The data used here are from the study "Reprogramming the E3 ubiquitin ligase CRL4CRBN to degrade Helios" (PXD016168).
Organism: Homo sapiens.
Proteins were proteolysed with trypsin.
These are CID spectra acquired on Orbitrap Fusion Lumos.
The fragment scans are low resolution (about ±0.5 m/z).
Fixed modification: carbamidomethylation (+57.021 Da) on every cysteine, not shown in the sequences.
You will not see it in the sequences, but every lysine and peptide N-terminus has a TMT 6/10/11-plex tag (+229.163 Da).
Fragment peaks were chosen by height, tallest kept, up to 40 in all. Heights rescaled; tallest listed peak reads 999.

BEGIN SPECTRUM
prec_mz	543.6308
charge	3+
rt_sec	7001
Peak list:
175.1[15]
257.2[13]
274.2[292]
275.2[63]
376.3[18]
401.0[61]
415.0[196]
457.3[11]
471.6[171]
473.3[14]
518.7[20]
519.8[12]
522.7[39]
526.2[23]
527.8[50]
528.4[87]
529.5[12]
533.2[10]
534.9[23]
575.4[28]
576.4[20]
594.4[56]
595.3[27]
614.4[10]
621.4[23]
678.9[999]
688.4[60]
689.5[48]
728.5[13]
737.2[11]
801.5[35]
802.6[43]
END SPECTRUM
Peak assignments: y2 +VR (274.2) | y4 +WD (575.4) | y5 +L (688.4) | y6 +L (801.5) | b4 (594.4) | b6++ +PH (415.0) | b7++ +L (471.6) | b8++ +L (527.8) | b4 isotope (595.3)
Call: GGSYPHLLWDVR
Confidence: high, 99%
Monoisotopic mass: 1627.8674 Da | Precursor error: +2.0 ppm | Explained intensity: 37% | Cleavages seen: 5 of 11 | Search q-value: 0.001 | Protein's organism: Homo sapiens | Observed mass: 1627.871 Da | Residues whose order the peaks leave open: G1-Y4, P5-H6, W9-D10, V11-R12